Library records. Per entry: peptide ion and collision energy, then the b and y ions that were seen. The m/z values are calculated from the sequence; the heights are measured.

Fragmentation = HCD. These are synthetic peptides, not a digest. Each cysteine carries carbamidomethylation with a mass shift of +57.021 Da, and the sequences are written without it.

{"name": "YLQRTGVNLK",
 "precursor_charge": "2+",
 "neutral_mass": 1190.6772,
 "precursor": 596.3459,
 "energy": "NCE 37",
 "mz": [147.113,260.197,277.155,360.195,374.240,405.213,409.730,458.272,466.751,473.308,514.814,523.293,530.330,561.314,631.377,662.362,719.383,787.478,818.452,915.537,932.495,1028.621,1045.579],
 "rel": [558,272,121,21,116,26,20,29,64,16,96,18,32,101,53,32,150,90,368,226,999,80,118],
 "ion": ["y1","y2","b2","b6 2+","y3","b3","b7 2+","y8 2+","b8 2+","y4","y9 2+","b9 2+","y5","b4","y6","b5","b6","y7","b7","y8","b8","y9","b9"]}

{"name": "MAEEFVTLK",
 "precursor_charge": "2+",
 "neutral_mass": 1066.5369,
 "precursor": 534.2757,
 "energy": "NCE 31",
 "mz": [147.113,203.085,260.197,304.194,332.127,361.245,433.237,460.313,461.170,468.755,607.381,608.238,707.307,736.424,808.355,865.467,936.504],
 "rel": [178,793,147,19,170,581,3,209,49,14,342,13,7,416,3,999,899],
 "ion": ["y1","b2","y2","y5 2+","b3","y3","y7 2+","y4","b4","y8 2+","y5","b5","b6","y6","b7","y7","y8"]}

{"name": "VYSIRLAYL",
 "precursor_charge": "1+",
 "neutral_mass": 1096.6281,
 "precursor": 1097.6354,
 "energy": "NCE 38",
 "mz": [263.139,295.165,350.171,619.356,635.388,803.477,835.504,966.541],
 "rel": [768,132,999,812,150,148,81,162],
 "ion": ["b2","y2","b3","b5","y5","b7","y7","b8"]}

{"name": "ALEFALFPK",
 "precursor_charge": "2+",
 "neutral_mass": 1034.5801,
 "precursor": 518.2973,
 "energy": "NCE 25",
 "mz": [147.113,185.128,244.166,288.181,314.171,361.715,391.234,426.237,461.239,482.779,504.318,532.277,575.355,645.361,722.424,792.429,851.466,964.550],
 "rel": [28,814,310,8,215,9,326,50,55,110,114,52,238,50,542,23,999,22],
 "ion": ["y1","b2","y2","y5 2+","b3","y6 2+","y3","y7 2+","b4","y8 2+","y4","b5","y5","b6","y6","b7","y7","y8"]}

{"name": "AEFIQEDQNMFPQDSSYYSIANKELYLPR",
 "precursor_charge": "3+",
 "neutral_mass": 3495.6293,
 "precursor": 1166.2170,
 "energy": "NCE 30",
 "mz": [175.119,201.087,272.172,348.155,385.256,461.239,516.795,548.319,552.314,589.298,608.856,652.372,661.403,718.341,733.904,790.446,833.368,858.951,902.467,918.541,959.981,961.426,1024.010,1032.584,1072.537,1075.469,1103.621,1146.071,1206.510,1211.591,1216.705,1268.612,1303.737,1332.642,1390.155,1454.677,1466.800,1518.706,1629.864,1716.896,1803.928,1918.954],
 "rel": [70,642,397,919,222,165,19,178,21,66,29,58,275,69,36,248,47,31,148,134,61,45,66,254,999,51,432,338,74,72,129,38,354,22,45,42,214,14,81,55,92,54],
 "ion": ["y1","b2","y2","b3","y3","b4","y8 2+","y4","y9 2+","b5","y10 2+","y11 2+","y5","b6","y12 2+","y6","b7","y14 2+","y15 2+","y7","y16 2+","b8","y17 2+","y8","y18 2+","b9","y9","y19 2+","b10","y20 2+","y10","y21 2+","y11","y22 2+","y23 2+","y24 2+","y12","y25 2+","y13","y14","y15","y16"]}

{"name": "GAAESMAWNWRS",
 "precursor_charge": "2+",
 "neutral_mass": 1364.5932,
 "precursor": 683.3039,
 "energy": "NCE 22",
 "mz": [106.050,129.066,200.103,262.151,329.146,416.178,448.230,519.235,547.218,562.273,583.756,618.255,619.275,630.783,748.353,804.334,819.390,918.377,950.430,1037.462,1104.457,1166.505,1237.542],
 "rel": [55,78,215,210,335,167,272,63,262,629,93,351,242,395,999,202,990,133,505,919,74,185,44],
 "ion": ["y1","b2","b3","y2","b4","b5","y3","y8 2+","b6","y4","y9 2+","b7","y10 2+","b11 2+","y5","b8","y6","b9","y7","y8","b10","y9","y10"]}

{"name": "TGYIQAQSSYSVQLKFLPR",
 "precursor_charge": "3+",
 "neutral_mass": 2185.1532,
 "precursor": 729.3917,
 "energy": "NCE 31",
 "mz": [159.076,175.119,272.172,322.140,385.256,435.224,500.819,532.324,544.335,563.282,625.866,634.320,660.419,669.382,712.898,773.503,776.928,812.446,876.476,901.562,933.018,1000.630,1006.528,1014.549,1087.662,1250.726,1337.758,1424.790,1552.848,1623.885],
 "rel": [94,179,292,999,217,115,25,304,78,52,90,58,221,193,418,157,303,716,425,260,187,111,25,33,230,128,116,208,39,46],
 "ion": ["b2","y1","y2","b3","y3","b4","y8 2+","y4","y9 2+","b5","y10 2+","b6","y5","y11 2+","y12 2+","y6","y13 2+","y14 2+","y15 2+","y7","y16 2+","y8","b18 2+","y17 2+","y9","y10","y11","y12","y13","y14"]}

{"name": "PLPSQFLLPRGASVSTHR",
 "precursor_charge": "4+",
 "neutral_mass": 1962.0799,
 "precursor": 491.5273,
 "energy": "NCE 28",
 "mz": [156.593,175.119,211.144,250.632,300.167,312.178,356.528,394.223,395.229,413.226,480.941,485.762,500.258,523.287,523.627,534.289,552.637,584.988,590.831,599.326,622.683,639.372,647.373,670.356,682.888,720.907,775.938,783.440,784.936,814.417,828.452],
 "rel": [11,54,262,63,4,37,4,18,6,58,5,7,178,59,13,394,13,999,325,21,44,13,352,68,42,411,11,37,273,6,412],
 "ion": ["y2 2+","y1","b2","y4 2+","y5 2+","y2","y10 3+","y11 3+","b4","y3","y13 3+","y9 2+","y4","b5","y14 3+","y10 2+","y15 3+","y16 3+","y11 2+","y5","y17 3+","b12 2+","y12 2+","b6","b13 2+","y13 2+","b15 2+","b7","y14 2+","y8","y15 2+"]}

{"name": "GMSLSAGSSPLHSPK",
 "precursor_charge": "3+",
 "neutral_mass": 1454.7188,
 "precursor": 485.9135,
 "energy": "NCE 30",
 "mz": [147.113,189.069,244.166,276.101,331.198,339.700,383.216,389.185,426.732,455.243,468.257,490.762,534.278,581.341,590.820,634.336,678.393,765.425,852.457,909.479,980.516,1067.548],
 "rel": [201,314,198,210,241,163,54,18,75,356,190,345,999,24,172,477,428,225,149,560,196,365],
 "ion": ["y1","b2","y2","b3","y3","y6 2+","y7 2+","b4","y8 2+","y9 2+","y4","y10 2+","y11 2+","y5","y12 2+","y13 2+","y6","y7","y8","y9","y10","y11"]}

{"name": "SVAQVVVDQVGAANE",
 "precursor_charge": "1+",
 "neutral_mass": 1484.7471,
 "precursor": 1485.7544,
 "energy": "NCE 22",
 "mz": [386.203,461.199,485.272,560.267,584.340,683.409,688.326,798.436,803.353,902.421,926.494,1001.490,1025.563,1082.584,1100.558,1153.621,1224.658,1228.617,1299.654,1338.701],
 "rel": [22,30,85,43,181,211,139,115,207,172,441,120,999,204,29,406,434,30,44,123],
 "ion": ["b4","y5","b5","y6","b6","b7","y7","b8","y8","y9","b9","y10","b10","b11","y11","b12","b13","y12","y13","b14"]}

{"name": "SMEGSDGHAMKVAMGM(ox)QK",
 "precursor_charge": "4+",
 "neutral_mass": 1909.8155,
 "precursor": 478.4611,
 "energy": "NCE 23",
 "mz": [147.113,219.080,348.122,390.691,435.547,454.738,473.890,479.228,502.900,521.907,555.777,564.922,608.602,610.269,624.307,652.817,681.306,710.331,753.847,780.374,782.357],
 "rel": [44,215,16,12,82,9,21,176,44,489,39,999,71,13,56,40,41,17,15,29,57],
 "ion": ["y1","b2","b3","y7 2+","y12 3+","y8 2+","y13 3+","y4","y14 3+","y15 3+","y10 2+","y16 3+","y17 3+","y5","y11 2+","y12 2+","y6","y13 2+","y14 2+","y7","y15 2+"]}

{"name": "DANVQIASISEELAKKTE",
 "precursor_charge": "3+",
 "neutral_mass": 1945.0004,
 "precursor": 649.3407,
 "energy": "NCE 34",
 "mz": [148.060,187.071,249.108,301.114,345.213,377.203,400.183,409.735,505.298,517.772,528.241,574.314,576.335,617.830,653.348,689.419,709.891,773.920,818.462,823.454,880.475,947.504,1034.536,1147.620,1234.652,1305.690],
 "rel": [999,540,175,880,21,249,348,19,160,106,55,87,170,195,550,71,470,385,64,146,70,60,202,33,69,95],
 "ion": ["y1","b2","y2","b3","y6 2+","y3","b4","y7 2+","y4","y9 2+","b5","y10 2+","y5","y11 2+","y12 2+","y6","y13 2+","y14 2+","y7","y15 2+","y16 2+","y8","y9","y10","y11","y12"]}

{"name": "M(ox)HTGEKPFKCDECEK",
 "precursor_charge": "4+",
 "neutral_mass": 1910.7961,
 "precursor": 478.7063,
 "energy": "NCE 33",
 "mz": [147.113,285.102,350.658,386.149,399.184,404.839,420.647,436.186,443.171,447.537,449.866,472.718,484.694,509.559,536.766,543.241,546.223,558.228,565.229,572.213,588.927,606.755,616.781,670.802,674.295,680.256,700.308,735.324,738.816,763.834,814.358,840.286,968.381,1115.450,1212.502],
 "rel": [132,261,9,71,15,458,48,176,64,23,16,15,157,49,14,151,20,277,171,189,149,999,17,51,11,175,32,13,9,48,35,293,168,77,27],
 "ion": ["y1","b2","b6 2+","b3","b7 2+","y9 3+","y6 2+","y3","b4","y10 3+","b11 3+","b8 2+","y7 2+","y12 3+","b9 2+","y13 3+","b13 3+","y8 2+","y4","b5","y14 3+","y9 2+","b10 2+","y10 2+","b11 2+","y5","b6","y11 2+","b12 2+","y12 2+","y13 2+","y6","y7","y8","y9"]}